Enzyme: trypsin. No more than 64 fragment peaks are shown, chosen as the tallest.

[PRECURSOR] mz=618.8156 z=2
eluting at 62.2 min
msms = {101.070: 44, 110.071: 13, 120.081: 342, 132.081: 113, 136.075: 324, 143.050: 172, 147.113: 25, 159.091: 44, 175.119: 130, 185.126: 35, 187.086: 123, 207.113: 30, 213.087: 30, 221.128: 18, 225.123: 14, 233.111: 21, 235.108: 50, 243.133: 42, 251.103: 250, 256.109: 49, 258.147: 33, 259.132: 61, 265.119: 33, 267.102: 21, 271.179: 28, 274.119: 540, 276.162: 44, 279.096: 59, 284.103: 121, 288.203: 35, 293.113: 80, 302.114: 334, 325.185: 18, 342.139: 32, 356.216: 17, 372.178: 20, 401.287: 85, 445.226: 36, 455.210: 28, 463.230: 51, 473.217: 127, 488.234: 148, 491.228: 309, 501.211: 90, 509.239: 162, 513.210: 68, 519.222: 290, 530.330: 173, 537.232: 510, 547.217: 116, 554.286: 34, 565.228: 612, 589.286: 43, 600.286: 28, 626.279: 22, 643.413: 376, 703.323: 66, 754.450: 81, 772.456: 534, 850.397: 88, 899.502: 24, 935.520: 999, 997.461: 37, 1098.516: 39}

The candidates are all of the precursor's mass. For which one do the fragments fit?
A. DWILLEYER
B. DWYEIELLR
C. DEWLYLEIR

B fits best. Ion types: b and y; matched: 3 for A, 8 for B and 3 for C.

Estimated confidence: high, 99%
Identified fragments:
935.52  y7
274.12  a2
772.46  y6
643.41  y5
302.11  b2
136.08  immonium Y
530.33  y4
175.12  y1
284.10  b2-H2O
401.29  y3
754.45  y6-H2O
293.11  int. YE
159.09  immonium W
243.13  int. EI
288.20  y2
265.12  int. YE-CO
271.18  y2-NH3
372.18  int. EIE
356.22  int. IEL
225.12  int. EI-H2O